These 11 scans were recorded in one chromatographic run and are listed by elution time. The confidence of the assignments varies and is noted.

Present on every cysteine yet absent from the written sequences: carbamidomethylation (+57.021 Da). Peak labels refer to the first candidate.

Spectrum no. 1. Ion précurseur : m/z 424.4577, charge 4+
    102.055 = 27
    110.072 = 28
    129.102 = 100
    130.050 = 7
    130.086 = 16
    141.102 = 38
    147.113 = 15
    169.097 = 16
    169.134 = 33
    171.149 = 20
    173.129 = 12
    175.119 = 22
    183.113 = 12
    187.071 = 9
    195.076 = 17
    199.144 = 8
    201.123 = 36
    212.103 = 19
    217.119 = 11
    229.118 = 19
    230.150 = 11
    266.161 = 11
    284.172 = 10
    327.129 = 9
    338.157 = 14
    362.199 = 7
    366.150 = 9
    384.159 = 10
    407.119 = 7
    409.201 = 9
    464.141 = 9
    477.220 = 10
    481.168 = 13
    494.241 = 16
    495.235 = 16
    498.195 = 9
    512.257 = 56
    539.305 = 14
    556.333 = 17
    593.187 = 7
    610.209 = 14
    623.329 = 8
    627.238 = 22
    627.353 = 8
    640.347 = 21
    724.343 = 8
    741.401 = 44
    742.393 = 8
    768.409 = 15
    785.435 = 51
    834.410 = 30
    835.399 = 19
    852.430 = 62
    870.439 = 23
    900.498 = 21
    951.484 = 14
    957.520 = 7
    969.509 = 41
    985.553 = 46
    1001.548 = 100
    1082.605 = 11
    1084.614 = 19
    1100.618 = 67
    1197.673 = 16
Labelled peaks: {"147.113": "y1", "284.172": "y2", "512.257": "y5", "640.347": "y6", "741.401": "y7", "870.439": "y8", "969.509": "y9", "212.103": "b2", "327.129": "b3", "498.195": "b5", "627.238": "b6", "129.102": "y1-H2O", "130.086": "y1-NH3", "266.161": "y2-H2O", "623.329": "y6-NH3", "362.199": "y7-H2O++", "852.430": "y8-H2O", "195.076": "b2-NH3", "481.168": "b5-NH3", "610.209": "b6-NH3", "366.150": "int. GGNH", "102.055": "imm. E", "110.072": "imm. H"}
Peptide matches:
* NPN[Deamidated]NGEVVETKGGNHK 0.55
* NPNN[Deamidated]GEVVETKGGNHK 0.40
The doubt is over which residue is modified.

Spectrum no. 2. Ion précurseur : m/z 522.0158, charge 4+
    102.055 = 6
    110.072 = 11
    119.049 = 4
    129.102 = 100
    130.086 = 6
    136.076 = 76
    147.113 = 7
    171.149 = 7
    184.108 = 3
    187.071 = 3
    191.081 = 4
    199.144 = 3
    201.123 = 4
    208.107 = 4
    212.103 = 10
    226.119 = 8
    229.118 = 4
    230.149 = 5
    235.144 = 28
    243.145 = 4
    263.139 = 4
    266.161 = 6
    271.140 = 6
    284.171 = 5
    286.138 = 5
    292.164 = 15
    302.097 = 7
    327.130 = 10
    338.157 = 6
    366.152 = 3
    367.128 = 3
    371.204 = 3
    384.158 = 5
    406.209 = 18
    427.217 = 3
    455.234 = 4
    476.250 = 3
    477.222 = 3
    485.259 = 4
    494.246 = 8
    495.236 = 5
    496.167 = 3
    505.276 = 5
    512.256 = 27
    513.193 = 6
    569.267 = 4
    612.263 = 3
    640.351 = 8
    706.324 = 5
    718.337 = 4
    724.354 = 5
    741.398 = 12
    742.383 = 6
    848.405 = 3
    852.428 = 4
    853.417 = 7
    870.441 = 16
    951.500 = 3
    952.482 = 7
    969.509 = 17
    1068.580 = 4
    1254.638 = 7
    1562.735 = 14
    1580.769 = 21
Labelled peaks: {"147.113": "y1", "284.171": "y2", "455.234": "y4", "512.256": "y5", "640.351": "y6", "741.398": "y7", "371.204": "y7++", "870.441": "y8", "969.509": "y9", "485.259": "y9++", "1068.580": "y10", "1254.638": "y12", "1580.769": "y15", "263.139": "b2", "505.276": "b4", "129.102": "y1-H2O", "130.086": "y1-NH3", "266.161": "y2-H2O", "852.428": "y8-H2O", "853.417": "y8-NH3", "951.500": "y9-H2O", "952.482": "y9-NH3", "476.250": "y9-H2O++", "235.144": "a2", "171.149": "int. VV-CO", "184.108": "int. NP-CO", "187.071": "int. GE", "199.144": "int. VV", "201.123": "int. EV-CO", "212.103": "int. NP", "229.118": "int. EV", "230.149": "int. TK", "243.145": "int. KN", "286.138": "int. GEV", "292.164": "int. YK", "302.097": "int. N[Deamidated]GE", "327.130": "int. PNN[Deamidated]", "366.152": "int. GGNH", "406.209": "int. YKN", "513.193": "int. PNN[Deamidated]GE", "612.263": "int. PNN[Deamidated]GEV", "102.055": "imm. E", "110.072": "imm. H", "136.076": "imm. Y"}
Peptide matches:
* VYKNPNN[Deamidated]GEVVETKGGNHK 0.80
* VYKNPN[Deamidated]NGEVVETKGGNHK 0.15
The doubt is over which residue is modified.

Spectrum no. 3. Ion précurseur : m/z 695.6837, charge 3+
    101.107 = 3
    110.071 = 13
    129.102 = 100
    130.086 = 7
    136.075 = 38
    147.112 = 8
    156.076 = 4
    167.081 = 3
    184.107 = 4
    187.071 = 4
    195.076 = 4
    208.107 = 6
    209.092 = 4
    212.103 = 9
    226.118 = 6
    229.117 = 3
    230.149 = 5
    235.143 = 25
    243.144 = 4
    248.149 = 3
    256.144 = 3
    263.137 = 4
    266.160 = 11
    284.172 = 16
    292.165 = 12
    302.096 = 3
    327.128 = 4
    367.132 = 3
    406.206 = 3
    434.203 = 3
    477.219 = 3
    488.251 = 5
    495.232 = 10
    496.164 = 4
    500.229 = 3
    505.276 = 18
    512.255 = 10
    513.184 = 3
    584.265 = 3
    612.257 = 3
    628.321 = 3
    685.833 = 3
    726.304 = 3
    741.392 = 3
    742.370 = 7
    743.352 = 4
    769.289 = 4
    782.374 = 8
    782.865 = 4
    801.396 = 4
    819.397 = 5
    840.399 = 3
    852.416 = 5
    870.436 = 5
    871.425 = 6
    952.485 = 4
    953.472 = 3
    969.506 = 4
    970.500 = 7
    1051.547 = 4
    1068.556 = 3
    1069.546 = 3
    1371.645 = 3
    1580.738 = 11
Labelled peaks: {"147.112": "y1", "284.172": "y2", "512.255": "y5", "741.392": "y7", "870.436": "y8", "969.506": "y9", "1068.556": "y10", "742.370": "y14++", "1580.738": "y15", "263.137": "b2", "505.276": "b4", "129.102": "y1-H2O", "130.086": "y1-NH3", "266.160": "y2-H2O", "495.232": "y5-NH3", "852.416": "y8-H2O", "952.485": "y9-NH3", "1051.547": "y10-NH3", "782.374": "y15-NH3++", "488.251": "b4-NH3", "500.229": "b9-H2O++", "235.143": "a2", "184.107": "int. NP-CO", "187.071": "int. GE", "212.103": "int. NP", "229.117": "int. EV", "230.149": "int. TK", "243.144": "int. KN", "292.165": "int. YK", "302.096": "int. N[Deamidated]GE", "327.128": "int. PNN[Deamidated]", "406.206": "int. YKN", "612.257": "int. PNN[Deamidated]GEV", "101.107": "imm. K", "110.071": "imm. H", "136.075": "imm. Y"}
Peptide matches:
* VYKNPNN[Deamidated]GEVVETKGGNHK 0.60
* VYKNPN[Deamidated]NGEVVETKGGNHK 0.10
* VYKNPNNGEVVETKGGN[Deamidated]HK 0.10
The doubt is over which residue is modified.

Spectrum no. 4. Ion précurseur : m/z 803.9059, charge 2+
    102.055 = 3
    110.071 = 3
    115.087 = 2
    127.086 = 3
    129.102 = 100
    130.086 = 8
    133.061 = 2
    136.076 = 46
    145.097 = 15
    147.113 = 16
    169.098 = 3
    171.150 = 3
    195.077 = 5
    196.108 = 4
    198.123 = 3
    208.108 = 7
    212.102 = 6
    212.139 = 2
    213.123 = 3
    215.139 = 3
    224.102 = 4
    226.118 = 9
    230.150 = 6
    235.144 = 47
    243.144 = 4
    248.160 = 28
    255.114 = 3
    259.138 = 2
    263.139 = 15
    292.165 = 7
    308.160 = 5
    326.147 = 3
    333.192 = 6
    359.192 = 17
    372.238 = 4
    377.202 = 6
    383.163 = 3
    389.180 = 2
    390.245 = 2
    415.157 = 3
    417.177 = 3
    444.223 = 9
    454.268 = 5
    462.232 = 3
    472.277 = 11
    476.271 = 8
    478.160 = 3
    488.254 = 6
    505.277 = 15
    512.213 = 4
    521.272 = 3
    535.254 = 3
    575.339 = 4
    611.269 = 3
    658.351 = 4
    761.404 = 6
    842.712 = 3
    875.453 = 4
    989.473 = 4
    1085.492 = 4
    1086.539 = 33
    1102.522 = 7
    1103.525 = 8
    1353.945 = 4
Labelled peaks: {"147.113": "y1", "248.160": "y2", "377.202": "y3", "476.271": "y4", "575.339": "y5", "761.404": "y7", "1102.522": "y10", "263.139": "b2", "505.277": "b4", "129.102": "y1-H2O", "130.086": "y1-NH3", "230.150": "y2-H2O", "359.192": "y3-H2O", "1085.492": "y10-NH3", "488.254": "b4-NH3", "235.144": "a2", "212.102": "int. NP", "243.144": "int. KN", "292.165": "int. YK", "102.055": "imm. E", "136.076": "imm. Y", "1103.525": "y10 13C"}
Peptide matches:
* VYKNPEN[Deamidated]GEVVETK 0.90
Precursor error: +5.4 ppm; Explained intensity: 64%

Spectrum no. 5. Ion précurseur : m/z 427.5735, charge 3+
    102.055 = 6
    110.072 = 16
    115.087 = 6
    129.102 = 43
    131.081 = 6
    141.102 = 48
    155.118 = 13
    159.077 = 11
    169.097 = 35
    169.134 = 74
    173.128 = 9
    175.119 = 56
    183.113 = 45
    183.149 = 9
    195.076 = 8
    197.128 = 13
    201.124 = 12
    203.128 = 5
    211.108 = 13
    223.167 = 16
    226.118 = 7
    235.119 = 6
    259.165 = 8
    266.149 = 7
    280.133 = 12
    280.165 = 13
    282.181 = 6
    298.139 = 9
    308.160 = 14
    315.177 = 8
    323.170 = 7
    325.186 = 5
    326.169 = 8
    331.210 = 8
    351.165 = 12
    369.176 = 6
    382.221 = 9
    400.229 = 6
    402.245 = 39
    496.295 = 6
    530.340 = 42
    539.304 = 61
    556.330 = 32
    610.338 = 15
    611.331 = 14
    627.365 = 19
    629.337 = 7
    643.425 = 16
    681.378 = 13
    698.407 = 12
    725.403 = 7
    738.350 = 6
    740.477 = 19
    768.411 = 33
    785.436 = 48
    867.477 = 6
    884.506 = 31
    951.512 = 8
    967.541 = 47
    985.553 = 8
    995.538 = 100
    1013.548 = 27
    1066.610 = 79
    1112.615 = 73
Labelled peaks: {"175.119": "y1", "556.330": "y4", "627.365": "y5", "698.407": "y6", "785.436": "y7", "884.506": "y8", "1013.548": "y9", "1112.615": "y10", "169.097": "b2", "539.304": "y4-NH3", "610.338": "y5-NH3", "681.378": "y6-NH3", "768.411": "y7-NH3", "867.477": "y8-NH3", "995.538": "y9-H2O", "141.102": "a2", "131.081": "int. SA-CO", "159.077": "int. SA", "169.134": "int. PV-CO", "197.128": "int. PV", "226.118": "int. PQ", "308.160": "int. PVT[Formyl]-H2O", "326.169": "int. PVT[Formyl]", "382.221": "int. PQR"}
Peptide matches:
* APVT[Formyl]VSAAPQRR 0.75
* [Formyl]-APVTVSAAPQRR 0.10
The doubt is over which residue is modified.

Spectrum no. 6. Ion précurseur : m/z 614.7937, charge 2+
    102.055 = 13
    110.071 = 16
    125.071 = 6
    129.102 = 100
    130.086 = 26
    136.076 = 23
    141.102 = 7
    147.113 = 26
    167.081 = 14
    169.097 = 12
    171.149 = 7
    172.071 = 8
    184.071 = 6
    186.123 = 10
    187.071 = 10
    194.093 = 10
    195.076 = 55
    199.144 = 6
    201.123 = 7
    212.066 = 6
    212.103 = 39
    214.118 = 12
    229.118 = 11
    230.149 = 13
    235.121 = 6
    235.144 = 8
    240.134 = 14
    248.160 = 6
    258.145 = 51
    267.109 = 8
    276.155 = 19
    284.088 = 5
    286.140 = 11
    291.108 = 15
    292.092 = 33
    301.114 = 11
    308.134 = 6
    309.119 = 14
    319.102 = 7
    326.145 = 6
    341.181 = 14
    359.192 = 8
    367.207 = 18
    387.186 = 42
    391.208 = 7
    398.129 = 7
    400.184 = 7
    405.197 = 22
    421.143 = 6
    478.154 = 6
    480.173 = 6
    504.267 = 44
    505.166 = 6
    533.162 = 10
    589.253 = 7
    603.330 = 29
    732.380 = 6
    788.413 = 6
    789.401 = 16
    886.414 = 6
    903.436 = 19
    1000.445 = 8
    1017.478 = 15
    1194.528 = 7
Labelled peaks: {"147.113": "y1", "276.155": "y2", "405.197": "y3", "504.267": "y4", "603.330": "y5", "732.380": "y6", "789.401": "y7", "903.436": "y8", "1017.478": "y9", "212.103": "b2", "326.145": "b3", "129.102": "y1-H2O", "130.086": "y1-NH3", "258.145": "y2-H2O", "387.186": "y3-H2O", "886.414": "y8-NH3", "1000.445": "y9-NH3", "194.093": "b2-H2O", "195.076": "b2-NH3", "308.134": "b3-H2O", "309.119": "b3-NH3", "171.149": "int. VV-CO", "172.071": "int. NG", "187.071": "int. GE", "199.144": "int. VV", "201.123": "int. EV-CO", "229.118": "int. EV", "286.140": "int. GEV", "301.114": "int. NGE", "400.184": "int. NGEV", "102.055": "imm. E"}
Peptide matches:
* NPNNGEVVET[Formyl]K 0.90
Precursor error: -0.2 ppm; Explained intensity: 66%; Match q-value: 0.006

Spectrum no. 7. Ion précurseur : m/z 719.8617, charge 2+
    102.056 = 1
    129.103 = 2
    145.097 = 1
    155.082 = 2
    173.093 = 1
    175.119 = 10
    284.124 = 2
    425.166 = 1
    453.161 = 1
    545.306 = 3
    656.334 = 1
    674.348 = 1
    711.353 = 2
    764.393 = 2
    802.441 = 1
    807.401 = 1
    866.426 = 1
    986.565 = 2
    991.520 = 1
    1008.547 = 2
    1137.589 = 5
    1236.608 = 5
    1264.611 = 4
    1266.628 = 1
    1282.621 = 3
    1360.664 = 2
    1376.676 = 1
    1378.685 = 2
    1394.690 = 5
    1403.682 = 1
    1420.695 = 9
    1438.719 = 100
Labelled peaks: {"175.119": "y1", "545.306": "y4", "674.348": "y5", "802.441": "y6", "986.565": "y8", "1266.628": "y10", "173.093": "b2", "453.161": "b4", "1264.611": "b11", "656.334": "y5-H2O", "155.082": "b2-H2O", "145.097": "a2", "425.166": "a4", "1236.608": "a11", "711.353": "p-NH3++", "1438.719": "p", "102.056": "imm. E"}
Peptide matches:
* ATEEAIKELQER, carrying a sodium ion in place of a proton (+21.982 Da) at an undetermined site 0.65
* ATEEAIKELQER + a sodium ion in place of a proton (+21.982 Da) (site open) 0.20
The order of two neighbouring residues is in doubt.

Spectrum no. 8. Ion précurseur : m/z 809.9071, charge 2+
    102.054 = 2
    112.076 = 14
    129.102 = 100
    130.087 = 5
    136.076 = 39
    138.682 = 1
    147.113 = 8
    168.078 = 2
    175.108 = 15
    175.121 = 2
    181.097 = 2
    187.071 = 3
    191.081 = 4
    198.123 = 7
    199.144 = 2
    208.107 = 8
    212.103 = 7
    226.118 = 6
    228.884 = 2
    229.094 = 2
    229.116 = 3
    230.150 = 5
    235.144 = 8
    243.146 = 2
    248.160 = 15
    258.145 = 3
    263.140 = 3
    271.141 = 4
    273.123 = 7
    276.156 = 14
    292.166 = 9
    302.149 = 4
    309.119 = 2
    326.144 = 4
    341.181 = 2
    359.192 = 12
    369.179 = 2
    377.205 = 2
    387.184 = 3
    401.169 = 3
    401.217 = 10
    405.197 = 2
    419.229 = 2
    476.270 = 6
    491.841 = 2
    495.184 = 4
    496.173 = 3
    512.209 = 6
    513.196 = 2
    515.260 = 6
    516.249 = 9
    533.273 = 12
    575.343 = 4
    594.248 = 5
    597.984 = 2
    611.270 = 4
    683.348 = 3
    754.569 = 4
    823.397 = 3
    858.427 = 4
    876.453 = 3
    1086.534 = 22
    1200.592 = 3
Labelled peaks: {"147.113": "y1", "248.160": "y2", "377.205": "y3", "476.270": "y4", "575.343": "y5", "1086.534": "y10", "1200.592": "y11", "419.229": "b3", "533.273": "b4", "858.427": "b7", "129.102": "y1-H2O", "130.087": "y1-NH3", "230.150": "y2-H2O", "359.192": "y3-H2O", "273.123": "b2-H2O", "401.217": "b3-H2O", "515.260": "b4-H2O", "516.249": "b4-NH3", "263.140": "a2", "326.144": "int. NPN", "512.209": "int. PNNGE", "102.054": "imm. E", "136.076": "imm. Y"}
Peptide matches:
* [Formyl]-VYKNPNNGEVVETK 0.75
* VYK[Formyl]NPNNGEVVETK 0.15
The doubt is over which residue is modified.

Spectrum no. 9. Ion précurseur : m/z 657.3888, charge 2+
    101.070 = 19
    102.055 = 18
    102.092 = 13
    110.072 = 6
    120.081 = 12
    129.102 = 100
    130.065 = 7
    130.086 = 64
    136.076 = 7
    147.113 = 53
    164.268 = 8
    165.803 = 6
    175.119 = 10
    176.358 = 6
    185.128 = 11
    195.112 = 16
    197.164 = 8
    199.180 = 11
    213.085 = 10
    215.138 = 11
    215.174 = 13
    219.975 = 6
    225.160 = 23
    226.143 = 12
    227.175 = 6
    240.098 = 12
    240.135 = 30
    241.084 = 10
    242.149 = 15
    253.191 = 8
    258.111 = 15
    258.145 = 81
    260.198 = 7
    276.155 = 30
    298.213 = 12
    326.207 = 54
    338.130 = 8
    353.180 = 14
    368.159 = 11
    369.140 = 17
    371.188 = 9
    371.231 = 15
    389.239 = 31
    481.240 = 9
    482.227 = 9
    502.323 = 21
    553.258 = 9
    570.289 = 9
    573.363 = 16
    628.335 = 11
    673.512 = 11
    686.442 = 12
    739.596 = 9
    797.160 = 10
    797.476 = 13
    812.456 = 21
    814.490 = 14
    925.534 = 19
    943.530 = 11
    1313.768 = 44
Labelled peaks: {"147.113": "y1", "276.155": "y2", "389.239": "y3", "502.323": "y4", "573.363": "y5", "686.442": "y6", "814.490": "y7", "943.530": "y8", "371.231": "b3", "628.335": "b5", "812.456": "b7", "925.534": "b8", "129.102": "y1-H2O", "130.086": "y1-NH3", "258.145": "y2-H2O", "797.476": "y7-NH3", "225.160": "b2-NH3", "1313.768": "p", "185.128": "int. LA", "199.180": "int. LL-CO", "227.175": "int. LL", "242.149": "int. QL", "298.213": "int. LAL", "101.070": "imm. Q", "102.055": "imm. E"}
Peptide matches:
* KLQ[Deamidated]EQLALLEK 0.90
Precursor error: +2.2 ppm; Explained intensity: 62%

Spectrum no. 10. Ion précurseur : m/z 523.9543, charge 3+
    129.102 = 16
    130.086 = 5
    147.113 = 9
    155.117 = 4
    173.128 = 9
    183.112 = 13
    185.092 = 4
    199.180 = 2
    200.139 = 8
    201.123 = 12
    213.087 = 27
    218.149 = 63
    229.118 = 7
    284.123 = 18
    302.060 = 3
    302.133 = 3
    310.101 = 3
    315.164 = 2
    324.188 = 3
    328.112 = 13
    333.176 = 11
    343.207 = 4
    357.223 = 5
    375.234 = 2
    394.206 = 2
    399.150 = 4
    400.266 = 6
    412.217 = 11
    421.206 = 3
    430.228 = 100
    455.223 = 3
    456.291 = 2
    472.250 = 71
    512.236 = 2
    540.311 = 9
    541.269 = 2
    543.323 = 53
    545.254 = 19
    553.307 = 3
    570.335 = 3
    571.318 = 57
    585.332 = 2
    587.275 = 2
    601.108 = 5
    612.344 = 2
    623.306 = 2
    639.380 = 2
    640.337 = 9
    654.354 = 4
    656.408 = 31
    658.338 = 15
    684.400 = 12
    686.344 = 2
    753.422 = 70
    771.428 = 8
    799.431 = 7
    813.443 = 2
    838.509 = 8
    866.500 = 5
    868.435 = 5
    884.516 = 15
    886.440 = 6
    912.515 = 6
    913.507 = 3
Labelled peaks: {"147.113": "y1", "218.149": "y2", "333.176": "y3", "430.228": "y4", "545.254": "y5", "658.338": "y6", "771.428": "y7", "201.123": "b2", "357.223": "b3", "472.250": "b4", "571.318": "b5", "684.400": "b6", "799.431": "b7", "912.515": "b8", "129.102": "y1-H2O", "130.086": "y1-NH3", "200.139": "y2-H2O", "315.164": "y3-H2O", "412.217": "y4-H2O", "868.435": "y8-H2O", "183.112": "b2-H2O", "455.223": "b4-NH3", "553.307": "b5-H2O", "173.128": "a2", "543.323": "a5", "656.408": "a6", "884.516": "a8", "185.092": "int. DP-CO", "213.087": "int. DP", "229.118": "int. IS[Formyl]", "284.123": "int. PDA", "328.112": "int. DPD", "399.150": "int. DPDA"}
Peptide matches:
* SLRDVIS[Formyl]LLDPDAK 0.80

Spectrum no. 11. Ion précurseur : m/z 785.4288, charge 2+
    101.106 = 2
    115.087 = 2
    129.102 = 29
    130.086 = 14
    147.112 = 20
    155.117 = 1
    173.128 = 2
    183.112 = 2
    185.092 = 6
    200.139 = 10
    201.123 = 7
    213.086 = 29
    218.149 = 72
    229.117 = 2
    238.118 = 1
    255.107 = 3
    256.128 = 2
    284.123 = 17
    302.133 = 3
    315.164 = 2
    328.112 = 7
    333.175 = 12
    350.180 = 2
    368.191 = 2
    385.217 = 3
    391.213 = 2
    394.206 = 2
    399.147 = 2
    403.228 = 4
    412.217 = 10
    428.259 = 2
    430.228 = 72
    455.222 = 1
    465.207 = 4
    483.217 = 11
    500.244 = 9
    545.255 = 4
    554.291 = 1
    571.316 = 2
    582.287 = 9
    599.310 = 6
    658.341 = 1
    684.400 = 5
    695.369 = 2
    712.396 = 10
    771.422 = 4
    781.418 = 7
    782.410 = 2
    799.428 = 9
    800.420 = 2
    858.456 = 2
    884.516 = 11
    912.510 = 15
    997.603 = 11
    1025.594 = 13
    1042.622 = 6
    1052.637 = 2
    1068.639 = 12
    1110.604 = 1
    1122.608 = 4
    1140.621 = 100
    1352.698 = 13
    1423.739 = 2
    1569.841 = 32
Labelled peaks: {"147.112": "y1", "218.149": "y2", "333.175": "y3", "430.228": "y4", "545.255": "y5", "658.341": "y6", "771.422": "y7", "858.456": "y8", "229.117": "b2", "385.217": "b3", "500.244": "b4", "599.310": "b5", "712.396": "b6", "799.428": "b7", "912.510": "b8", "1025.594": "b9", "1140.621": "b10", "1352.698": "b12", "1423.739": "b13", "129.102": "y1-H2O", "130.086": "y1-NH3", "200.139": "y2-H2O", "315.164": "y3-H2O", "412.217": "y4-H2O", "368.191": "b3-NH3", "483.217": "b4-NH3", "582.287": "b5-NH3", "695.369": "b6-NH3", "781.418": "b7-H2O", "391.213": "b7-H2O++", "1122.608": "b10-H2O", "201.123": "a2", "571.316": "a5", "684.400": "a6", "884.516": "a8", "997.603": "a9", "1569.841": "p", "185.092": "int. DP-CO", "213.086": "int. DP", "284.123": "int. PDA", "328.112": "int. DPD", "399.147": "int. DPDA", "101.106": "imm. K"}
Peptide matches:
* [Formyl]-SLRDVISLLDPDAK 0.80
* S[Formyl]LRDVISLLDPDAK 0.10
The doubt is over which residue is modified.

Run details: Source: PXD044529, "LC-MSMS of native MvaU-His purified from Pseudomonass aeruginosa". Sampled organism(s): Pseudomonas aeruginosa PAO1. Phosphorylation sites of chromosomally His-tagged MvaU were determined in Pseudomonas aeruginosa MPAO1 overexpressing components of the KKP prophage module. The question is how the kinases PfkA and PfkB and the phosphatase PfpC change MvaU phosphorylation. Conditions of this sample: strain: MPAO1 mvaU-His; material: purified MvaU-His protein (gel band). The protease used was trypsin. Instrument | Q Exactive.